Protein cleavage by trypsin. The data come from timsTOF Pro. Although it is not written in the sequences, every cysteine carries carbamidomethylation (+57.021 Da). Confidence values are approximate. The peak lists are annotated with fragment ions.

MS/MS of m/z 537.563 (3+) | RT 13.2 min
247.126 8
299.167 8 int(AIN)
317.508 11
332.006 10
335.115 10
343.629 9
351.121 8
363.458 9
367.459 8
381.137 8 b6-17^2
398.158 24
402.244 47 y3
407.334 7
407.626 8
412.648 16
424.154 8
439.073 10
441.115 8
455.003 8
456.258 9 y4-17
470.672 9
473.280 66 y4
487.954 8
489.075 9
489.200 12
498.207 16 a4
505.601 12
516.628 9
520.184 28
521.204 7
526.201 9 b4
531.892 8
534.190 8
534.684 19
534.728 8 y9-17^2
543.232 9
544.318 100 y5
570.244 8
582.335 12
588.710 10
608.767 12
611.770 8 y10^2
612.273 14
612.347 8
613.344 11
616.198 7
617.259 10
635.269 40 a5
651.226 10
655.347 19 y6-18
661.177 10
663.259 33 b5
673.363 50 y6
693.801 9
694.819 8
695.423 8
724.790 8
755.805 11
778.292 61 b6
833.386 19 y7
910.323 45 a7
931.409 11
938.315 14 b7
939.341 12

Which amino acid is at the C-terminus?
That is arginine (R).

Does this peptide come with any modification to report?
Yes. Mods: cyclisation to pyroglutamate on the N-terminus.

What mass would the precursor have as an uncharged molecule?
Subtract 1.00728 from the m/z and multiply the result by 3: 1609.667 Da.

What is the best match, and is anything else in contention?
[Gln->pyro-Glu]-QNYHHDCEAAINR
Match probability: 99%

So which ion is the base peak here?
Identity of m/z 544.318: y5 - the last 5 residues (AAINR), charge 1+.